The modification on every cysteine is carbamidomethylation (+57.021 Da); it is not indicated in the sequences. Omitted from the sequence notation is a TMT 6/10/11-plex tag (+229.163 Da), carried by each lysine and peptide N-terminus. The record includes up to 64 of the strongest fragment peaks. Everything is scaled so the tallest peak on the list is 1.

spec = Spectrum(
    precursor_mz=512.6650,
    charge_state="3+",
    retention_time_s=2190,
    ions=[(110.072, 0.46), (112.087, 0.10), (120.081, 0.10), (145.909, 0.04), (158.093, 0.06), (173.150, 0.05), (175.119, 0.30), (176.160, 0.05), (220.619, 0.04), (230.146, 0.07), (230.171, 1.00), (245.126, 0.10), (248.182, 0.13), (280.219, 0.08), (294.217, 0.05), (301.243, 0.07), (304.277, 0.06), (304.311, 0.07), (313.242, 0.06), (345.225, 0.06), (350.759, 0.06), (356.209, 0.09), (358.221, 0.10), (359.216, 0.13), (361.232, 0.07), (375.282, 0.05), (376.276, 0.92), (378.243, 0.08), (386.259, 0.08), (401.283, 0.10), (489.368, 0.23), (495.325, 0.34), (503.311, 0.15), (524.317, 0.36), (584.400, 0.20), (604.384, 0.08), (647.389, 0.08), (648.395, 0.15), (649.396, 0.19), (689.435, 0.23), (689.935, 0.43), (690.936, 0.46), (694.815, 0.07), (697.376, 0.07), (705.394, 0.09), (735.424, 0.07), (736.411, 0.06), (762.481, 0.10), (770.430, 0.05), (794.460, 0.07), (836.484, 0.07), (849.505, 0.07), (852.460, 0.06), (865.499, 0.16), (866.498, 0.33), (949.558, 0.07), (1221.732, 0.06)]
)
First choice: KITMDLK
Confidence: likely
Other possibilities: KLTMDLK (long shot)
Peak annotations (top candidate):
  230.171 intact tag
  294.217 b1++
  350.759 b2++
  359.216 y4-H2O++
  376.276 y1
  401.283 b3++
  524.317 b5++
  604.384 y3
  735.424 y4
  949.558 y6

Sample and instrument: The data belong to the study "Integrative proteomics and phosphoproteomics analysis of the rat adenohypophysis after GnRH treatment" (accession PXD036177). The specimen is from Rattus norvegicus. The study asks how gonadotropin-releasing hormone (GnRH) stimulation changes protein abundance and protein phosphorylation in the rat adenohypophysis, in relation to FSH synthesis and secretion. Male rats received a GnRH analog (gonadorelin) or served as negative controls, three pooled replicates per group. Samples were TMT-labelled, combined, fractionated by high-pH HPLC and analysed for the proteome and an IMAC-enriched phosphoproteome. Digest: trypsin. The peptide ions were fragmented by HCD; the mass spectrometer was Q Exactive HF.